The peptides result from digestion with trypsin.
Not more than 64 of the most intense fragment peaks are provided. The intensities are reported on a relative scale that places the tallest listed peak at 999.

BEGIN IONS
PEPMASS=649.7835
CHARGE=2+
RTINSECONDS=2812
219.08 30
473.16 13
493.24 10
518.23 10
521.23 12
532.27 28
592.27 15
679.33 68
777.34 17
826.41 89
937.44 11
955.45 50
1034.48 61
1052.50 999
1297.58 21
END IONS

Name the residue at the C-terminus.
It is lysine (K).

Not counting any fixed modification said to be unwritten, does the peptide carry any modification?
Modifications to report: none.

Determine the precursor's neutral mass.
1297.552 Da, found by subtracting 1.00728 from the m/z and multiplying the difference by 2.

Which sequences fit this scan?
* DMPEFFQQEK (99%)

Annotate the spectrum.
219.08: a(2), 473.16: b(4), 518.23: y(8)-NH3 2+, 521.23: internal PEFF, 532.27: y(4), 592.27: y(9) 2+, 679.33: y(5), 826.41: y(6), 937.44: y(7)-H2O, 955.45: y(7), 1034.48: y(8)-H2O, 1052.50: y(8)

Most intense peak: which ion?
The signal at m/z 1052.50 corresponds to y(8), namely the last 8 residues (PEFFQQEK), charge 1+.